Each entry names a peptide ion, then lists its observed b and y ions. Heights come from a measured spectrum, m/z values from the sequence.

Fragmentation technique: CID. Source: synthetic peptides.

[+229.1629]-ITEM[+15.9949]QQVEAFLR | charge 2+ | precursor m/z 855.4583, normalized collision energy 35
1) 288.203: 6 (y2)
2) 343.254: 55 (b1)
3) 435.271: 11 (y3)
4) 444.302: 18 (b2)
5) 506.309: 100 (y4)
6) 573.345: 62 (b3)
7) 635.351: 28 (y5)
8) 684.335: 2 (y11^2)
9) 720.380: 16 (b4)
10) 734.420: 21 (y6)
11) 848.439: 10 (b5)
12) 862.478: 11 (y7)
13) 976.497: 25 (b6)
14) 990.537: 25 (y8)
15) 1075.566: 26 (b7)
16) 1137.572: 39 (y9)
17) 1204.608: 70 (b8)
18) 1266.615: 17 (y10)
19) 1275.645: 22 (b9)
20) 1367.662: 80 (y11)
21) 1422.714: 18 (b10)
22) 1535.798: 23 (b11)

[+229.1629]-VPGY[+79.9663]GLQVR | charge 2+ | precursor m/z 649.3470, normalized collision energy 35
1) 274.187: 3 (y2)
2) 329.239: 40 (b1)
3) 402.246: 2 (y3)
4) 485.231: 7 (y8^2)
5) 572.352: 1 (y5)
6) 783.364: 3 (b5)
7) 872.403: 4 (y7)
8) 896.448: 3 (b6)
9) 969.455: 100 (y8)
10) 1024.507: 6 (b7)
11) 1123.575: 6 (b8)

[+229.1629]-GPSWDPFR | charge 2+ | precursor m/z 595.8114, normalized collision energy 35
1) 175.119: 3 (y1)
2) 287.192: 2 (b1)
3) 419.240: 88 (y3)
4) 657.356: 2 (b4)
5) 772.383: 100 (b5)
6) 904.431: 1 (y7)
7) 1016.504: 2 (b7)

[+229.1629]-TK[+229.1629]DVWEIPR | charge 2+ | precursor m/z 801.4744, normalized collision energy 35
1) 272.172: 17 (y2)
2) 331.218: 3 (b1)
3) 385.256: 63 (y3)
4) 451.789: 3 (b4^2)
5) 457.740: 4 (y7^2)
6) 514.298: 9 (y4)
7) 544.829: 10 (b5^2)
8) 609.350: 62 (b6^2)
9) 636.369: 6 (y8^2)
10) 665.892: 31 (b7^2)
11) 688.476: 27 (b2)
12) 700.378: 13 (y5)
13) 714.419: 13 (b8^2)
14) 803.503: 5 (b3)
15) 902.571: 11 (b4)
16) 914.473: 14 (y7)
17) 1088.651: 16 (b5)
18) 1217.693: 100 (b6)
19) 1271.731: 8 (y8)
20) 1330.777: 40 (b7)
21) 1427.830: 10 (b8)

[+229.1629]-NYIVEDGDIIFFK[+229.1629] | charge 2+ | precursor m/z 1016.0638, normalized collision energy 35
1) 344.213: 14 (b1)
2) 376.276: 17 (y1)
3) 506.307: 4 (y6^2)
4) 507.276: 37 (b2)
5) 523.344: 26 (y2)
6) 592.332: 9 (y8^2)
7) 620.361: 45 (b3)
8) 670.413: 50 (y3)
9) 719.429: 34 (b4)
10) 783.497: 31 (y4)
11) 848.472: 28 (b5)
12) 896.581: 59 (y5)
13) 963.498: 98 (b6)
14) 1068.629: 100 (y7)
15) 1135.547: 67 (b8)
16) 1183.656: 34 (y8)
17) 1248.631: 34 (b9)
18) 1312.699: 38 (y9)
19) 1361.715: 36 (b10)
20) 1411.767: 50 (y10)
21) 1508.783: 19 (b11)
22) 1524.851: 21 (y11)
23) 1655.852: 11 (b12)
24) 1687.914: 11 (y12)

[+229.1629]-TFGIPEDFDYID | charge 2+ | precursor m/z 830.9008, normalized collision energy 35
1) 247.129: 2 (y2)
2) 331.218: 1 (b1)
3) 410.192: 2 (y3)
4) 478.286: 2 (b2)
5) 525.219: 2 (y4)
6) 535.308: 1 (b3)
7) 648.392: 100 (b4)
8) 672.288: 2 (y5)
9) 787.314: 3 (y6)
10) 874.487: 6 (b6)
11) 989.514: 3 (b7)
12) 1013.410: 70 (y8)
13) 1136.583: 9 (b8)
14) 1183.515: 2 (y10)
15) 1251.609: 19 (b9)
16) 1330.584: 1 (y11)
17) 1414.673: 26 (b10)